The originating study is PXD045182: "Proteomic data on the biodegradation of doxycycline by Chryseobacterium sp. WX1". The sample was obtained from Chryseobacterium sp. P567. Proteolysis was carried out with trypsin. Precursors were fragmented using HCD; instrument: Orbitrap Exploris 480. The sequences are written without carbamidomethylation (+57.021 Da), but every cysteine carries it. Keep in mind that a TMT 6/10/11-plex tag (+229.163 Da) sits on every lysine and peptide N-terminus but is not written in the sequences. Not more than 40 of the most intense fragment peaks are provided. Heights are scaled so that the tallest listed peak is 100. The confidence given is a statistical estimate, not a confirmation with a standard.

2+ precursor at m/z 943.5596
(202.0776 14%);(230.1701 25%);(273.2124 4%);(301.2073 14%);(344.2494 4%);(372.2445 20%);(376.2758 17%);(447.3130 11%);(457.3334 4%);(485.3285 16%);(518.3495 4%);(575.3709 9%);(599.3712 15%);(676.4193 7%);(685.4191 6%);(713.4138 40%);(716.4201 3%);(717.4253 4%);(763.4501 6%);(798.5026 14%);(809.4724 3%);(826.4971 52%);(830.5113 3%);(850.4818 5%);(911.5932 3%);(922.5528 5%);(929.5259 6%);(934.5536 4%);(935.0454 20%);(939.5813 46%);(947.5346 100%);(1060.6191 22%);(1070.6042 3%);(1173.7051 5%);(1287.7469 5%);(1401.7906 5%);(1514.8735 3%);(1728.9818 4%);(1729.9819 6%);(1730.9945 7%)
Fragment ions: 947.5346 y8, 826.4971 b6, 939.5813 b7, 713.4138 b5, 230.1701 tag ion, 1060.6191 y9, 935.0454 parent-NH3^2, 372.2445 b2, 376.2758 y1, 485.3285 b3, 599.3712 b4, 798.5026 a6, 301.2073 b1, 447.3130 y2, 575.3709 y4, 676.4193 y5, 685.4191 a5, 763.4501 y6, 929.5259 y8-H2O, 1173.7051 y10, 1401.7906 y12, 1287.7469 y11, 850.4818 y7, 922.5528 b7-NH3, 344.2494 a2, 273.2124 a1, 934.5536 parent-H2O^2, 518.3495 y3, 457.3334 a3, 911.5932 a7, 1514.8735 y13, 809.4724 b6-NH3
Candidate: AALNNIIPSSTGAAK
Probability correct: 99%
Mods: only the fixed ones; Precursor error: +0.4 ppm; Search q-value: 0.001; Precursor neutral mass: 1885.105 Da; Residues whose order the peaks leave open: none